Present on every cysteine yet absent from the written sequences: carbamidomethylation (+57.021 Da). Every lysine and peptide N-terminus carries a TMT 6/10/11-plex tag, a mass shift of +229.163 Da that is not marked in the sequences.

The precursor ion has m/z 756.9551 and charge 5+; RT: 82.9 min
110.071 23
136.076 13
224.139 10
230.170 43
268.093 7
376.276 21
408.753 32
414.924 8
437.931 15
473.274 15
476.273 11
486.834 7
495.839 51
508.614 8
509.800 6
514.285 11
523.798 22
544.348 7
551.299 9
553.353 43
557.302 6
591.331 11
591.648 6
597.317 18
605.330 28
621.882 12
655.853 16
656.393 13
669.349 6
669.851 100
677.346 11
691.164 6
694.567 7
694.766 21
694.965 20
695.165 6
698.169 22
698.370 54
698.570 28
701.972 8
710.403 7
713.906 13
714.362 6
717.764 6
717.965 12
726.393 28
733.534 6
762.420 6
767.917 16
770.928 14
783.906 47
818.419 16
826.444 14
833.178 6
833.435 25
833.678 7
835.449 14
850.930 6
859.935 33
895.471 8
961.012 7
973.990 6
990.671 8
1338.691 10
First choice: NKDETYEIDS(+79.97)T(+79.97)VENDS(+79.97)HDGSLKK (confident, 98%)
Modified residues: phosphorylation on S10, phosphorylation on T11 and phosphorylation on S16
Elemental formula: C140[13C]16H253N34[15N]4O63P3
Theoretical neutral mass: 3779.7393 Da
Precursor mass error: -0.0 ppm
Matched intensity: 55%
Measured neutral mass: 3779.739 Da
Stretches of unproven order: N1-D3, S10-S16, G19-L21
Ion assignments:
- immonium H, 110.071
- immonium Y, 136.076
- whole tag, 230.170
- y1, 376.276
- b3++, 408.753
- y7+++, 414.924
- b4++, 473.274
- y5-H2O++, 486.834
- y5++, 495.839
- b5++, 523.798
- y6-H2O++, 544.348
- y6++, 553.353
- b6++, 605.330
- y7++, 621.882
- y8-H3PO4++, 656.393
- b7++, 669.851
- y9-H3PO4++, 713.906
- b8++, 726.393
- y2, 733.534
- y10-H3PO4++, 770.928
- b9++, 783.906
- b10-H3PO4++, 818.419
- y11-H3PO4++, 835.449
- y5, 990.671
- b7, 1338.691

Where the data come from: This one is from Plasmodium falciparum 3D7. Recorded for this sample: strain: 3D7 DiCre PP7-HA:loxP; material: schizonts (saponin-lysed parasite pellet); medium: RPMI 1640 with Albumax II in human erythrocytes; extract: SMOAC phosphopeptide enrichment, basic reversed-phase fractionation; tmt channels: vehicle (DMSO) vs rapamycin-induced PP7 disruption, 5 each; fraction: fraction 4. The digestion used trypsin. Instrument and fragmentation method: Orbitrap Eclipse, HCD.